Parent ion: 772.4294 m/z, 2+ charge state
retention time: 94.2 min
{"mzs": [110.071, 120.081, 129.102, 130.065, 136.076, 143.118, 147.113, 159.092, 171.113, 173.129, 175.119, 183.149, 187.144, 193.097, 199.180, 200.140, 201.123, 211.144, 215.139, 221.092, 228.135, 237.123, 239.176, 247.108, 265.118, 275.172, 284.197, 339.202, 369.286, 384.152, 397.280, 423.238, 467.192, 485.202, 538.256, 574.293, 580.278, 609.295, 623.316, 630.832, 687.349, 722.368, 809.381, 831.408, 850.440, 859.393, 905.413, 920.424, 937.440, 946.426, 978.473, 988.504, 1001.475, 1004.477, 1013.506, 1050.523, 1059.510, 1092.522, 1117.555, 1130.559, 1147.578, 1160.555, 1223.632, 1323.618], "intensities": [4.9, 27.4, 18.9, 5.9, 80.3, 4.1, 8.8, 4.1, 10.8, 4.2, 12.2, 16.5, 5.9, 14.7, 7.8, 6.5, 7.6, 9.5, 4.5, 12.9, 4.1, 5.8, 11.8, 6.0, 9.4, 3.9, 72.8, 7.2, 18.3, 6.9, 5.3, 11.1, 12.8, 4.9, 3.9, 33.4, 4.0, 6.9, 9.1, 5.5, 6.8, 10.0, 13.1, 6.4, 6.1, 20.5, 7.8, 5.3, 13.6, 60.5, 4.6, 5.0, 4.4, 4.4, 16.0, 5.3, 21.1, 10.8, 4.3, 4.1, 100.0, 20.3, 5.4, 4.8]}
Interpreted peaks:
mz,ion
147.113,y1
275.172,y3
809.381,y8
937.440,y9
1050.523,y10
1147.578,y11
574.293,y11++
630.832,y12++
171.113,b2
284.197,b3
397.280,b4
129.102,y1-H2O
200.140,y2-H2O
201.123,y2-NH3
1130.559,y11-NH3
143.118,a2
369.286,a4
339.202,int. PLQ
Suggested sequence: LGLIPLQSC(cam)SSLGAK
Reliability: confident, 99%
Theoretical neutral mass: 1542.8440 Da
Mass error: +0.2 ppm
Bond coverage: 8 of 14
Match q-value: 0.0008
Neutral mass: 1542.844 Da
Order taken from the database: L1-G2, S8-L12, G13-A14

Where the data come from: Enzyme used for proteolysis: trypsin.